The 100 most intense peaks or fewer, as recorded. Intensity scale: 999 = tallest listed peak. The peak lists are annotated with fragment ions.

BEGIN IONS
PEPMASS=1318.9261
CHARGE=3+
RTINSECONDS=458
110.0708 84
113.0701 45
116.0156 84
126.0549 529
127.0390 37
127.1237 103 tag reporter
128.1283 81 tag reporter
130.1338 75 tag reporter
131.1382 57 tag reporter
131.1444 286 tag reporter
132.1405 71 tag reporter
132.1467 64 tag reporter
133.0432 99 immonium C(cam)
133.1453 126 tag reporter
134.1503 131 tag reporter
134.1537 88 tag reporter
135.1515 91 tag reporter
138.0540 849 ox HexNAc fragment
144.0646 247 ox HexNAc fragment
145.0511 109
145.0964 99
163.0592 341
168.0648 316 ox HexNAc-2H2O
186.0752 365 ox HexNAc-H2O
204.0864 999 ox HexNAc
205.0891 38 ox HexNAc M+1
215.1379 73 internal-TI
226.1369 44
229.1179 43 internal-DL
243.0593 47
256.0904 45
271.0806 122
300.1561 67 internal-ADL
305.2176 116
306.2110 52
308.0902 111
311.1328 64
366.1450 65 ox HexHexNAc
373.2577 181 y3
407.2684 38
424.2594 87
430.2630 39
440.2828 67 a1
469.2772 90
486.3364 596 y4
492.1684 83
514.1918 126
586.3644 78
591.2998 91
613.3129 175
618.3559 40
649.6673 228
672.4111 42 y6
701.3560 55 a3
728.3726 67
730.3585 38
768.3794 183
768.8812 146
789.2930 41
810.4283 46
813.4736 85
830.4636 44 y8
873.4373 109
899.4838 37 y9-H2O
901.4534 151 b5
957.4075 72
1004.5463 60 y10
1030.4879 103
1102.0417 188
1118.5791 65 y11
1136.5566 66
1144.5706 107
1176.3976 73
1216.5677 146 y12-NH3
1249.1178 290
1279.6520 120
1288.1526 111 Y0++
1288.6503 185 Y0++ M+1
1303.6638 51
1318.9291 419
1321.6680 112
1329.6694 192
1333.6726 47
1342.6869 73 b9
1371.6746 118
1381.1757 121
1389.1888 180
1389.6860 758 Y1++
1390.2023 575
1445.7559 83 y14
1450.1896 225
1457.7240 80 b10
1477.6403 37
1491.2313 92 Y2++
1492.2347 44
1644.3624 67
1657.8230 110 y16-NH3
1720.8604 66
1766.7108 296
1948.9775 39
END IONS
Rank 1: [TMTpro]-YTC[Carbamidomethyl]TAQTIVDN[Glycan:HexNAc2Hex6]SSASADLVVR picked at isotope +1 (prob. 0.90)
PTMs: a TMTpro tag on the N-terminus, carbamidomethylation on C3 and an N-glycan of composition HexNAc2Hex6 on N11; Calculated monoisotopic mass: 3952.7677 Da; Intensity explained: 50%; Cleavages seen: 9 of 20; Protein match: Contactin-1 (CNTN1, Q12860); Organism: Homo sapiens; Measured neutral mass: 3953.756 Da (M+1 peak); Residues whose order the peaks leave open: Y1-A5, Q6-T7, I8-V9, A14-S15, A16-D17, V19-R21

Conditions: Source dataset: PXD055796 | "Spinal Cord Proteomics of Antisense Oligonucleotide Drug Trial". Sample origin: Homo sapiens. Sample details: run type: fraction series; material: spinal cord tissue; extract: high-pH reversed-phase peptide fraction; fraction: 60. Enzyme: trypsin. Spectra from Orbitrap Astral, fragmentation method HCD.